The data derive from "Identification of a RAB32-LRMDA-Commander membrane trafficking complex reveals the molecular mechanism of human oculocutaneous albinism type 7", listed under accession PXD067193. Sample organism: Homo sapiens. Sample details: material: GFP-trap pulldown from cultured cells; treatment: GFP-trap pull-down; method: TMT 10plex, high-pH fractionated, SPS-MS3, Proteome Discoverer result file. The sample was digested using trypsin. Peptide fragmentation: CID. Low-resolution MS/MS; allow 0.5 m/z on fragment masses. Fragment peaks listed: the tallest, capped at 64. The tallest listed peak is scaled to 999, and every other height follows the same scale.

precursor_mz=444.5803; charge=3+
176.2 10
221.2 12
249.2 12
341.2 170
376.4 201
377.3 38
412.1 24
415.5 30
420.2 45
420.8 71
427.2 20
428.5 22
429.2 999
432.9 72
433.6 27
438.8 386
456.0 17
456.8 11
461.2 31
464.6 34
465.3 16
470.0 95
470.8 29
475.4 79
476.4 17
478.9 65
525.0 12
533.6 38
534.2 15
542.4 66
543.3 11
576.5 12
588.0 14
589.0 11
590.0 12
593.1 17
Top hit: FTQHQNTVK[+229.1629]
Reliability: 99%
Lower-ranked matches: none
Chemical formula: C56[13C]4H95N16[15N]O17
Mass error: -0.4 ppm
Matched intensity: 67%
Cleavages seen: 3 of 8
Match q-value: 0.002
Species: Homo sapiens
Precursor neutral mass: 1330.719 Da
Residues the ladder does not order: F1-T2, Q3-T7
Labelled peaks: [(429.2, "b7 2+"), (438.8, "p-H2O 3+"), (376.4, "y1"), (470.0, "b8-H2O 2+ or y6-NH3 2+"), (475.4, "y2"), (542.4, "y7 2+"), (476.4, "y2 isotope")]